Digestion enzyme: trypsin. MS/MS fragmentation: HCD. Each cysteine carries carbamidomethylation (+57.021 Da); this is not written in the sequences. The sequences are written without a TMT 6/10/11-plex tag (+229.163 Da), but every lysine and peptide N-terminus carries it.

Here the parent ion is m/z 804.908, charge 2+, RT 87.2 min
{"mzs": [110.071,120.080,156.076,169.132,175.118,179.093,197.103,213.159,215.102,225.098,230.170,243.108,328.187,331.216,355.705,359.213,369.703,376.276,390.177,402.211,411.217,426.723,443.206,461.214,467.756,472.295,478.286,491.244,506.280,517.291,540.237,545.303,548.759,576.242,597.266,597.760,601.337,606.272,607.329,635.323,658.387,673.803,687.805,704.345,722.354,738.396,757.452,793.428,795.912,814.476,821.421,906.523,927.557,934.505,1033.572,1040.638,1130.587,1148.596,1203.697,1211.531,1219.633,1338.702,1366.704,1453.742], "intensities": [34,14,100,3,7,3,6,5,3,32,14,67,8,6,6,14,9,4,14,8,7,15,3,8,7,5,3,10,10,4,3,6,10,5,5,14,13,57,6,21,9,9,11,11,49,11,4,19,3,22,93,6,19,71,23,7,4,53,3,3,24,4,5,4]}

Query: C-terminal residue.
Histidine, written H.

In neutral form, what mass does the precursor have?
(m/z − 1.00728) × 2 = 1607.801 Da.

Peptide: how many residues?
12 amino acid residues.

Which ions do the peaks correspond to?
156.076 = y1 +H; 243.108 = y2 +S; 390.177 = y3 +F; 461.214 = y4 +A; 576.242 = y5 +D; 359.213 = b1 +E; 506.280 = b2 +F; 635.323 = b3 +E; 722.354 = b4 +S; 821.421 = b5 +V; 934.505 = b6 +L; 1033.572 = b7 +V; 1148.596 = b8 +D; 1219.633 = b9 +A; 1366.704 = b10 +F; 1453.742 = b11 +S; 225.098 = y2-H2O; 443.206 = y4-H2O; 704.345 = b4-H2O; 1130.587 = b8-H2O; 331.216 = a1; 478.286 = a2; 607.329 = a3; 793.428 = a5; 213.159 = internal VL; 215.102 = internal VD; 328.187 = internal LVD; 110.071 = H immonium; 120.080 = F immonium; 230.170 = intact tag

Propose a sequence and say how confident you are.
EFESVLVDAFSH [0.99]

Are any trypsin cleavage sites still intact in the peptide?
There are none.

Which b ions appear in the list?
b1, b2, b3, b4, b5, b6, b7, b8, b9, b10 and b11.

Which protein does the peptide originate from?
Regulation of nuclear pre-mRNA domain-containing protein 1B (RPRD1B, Q9NQG5, Homo sapiens), residues 80 to 91 (other genes whose proteins hold it: 1).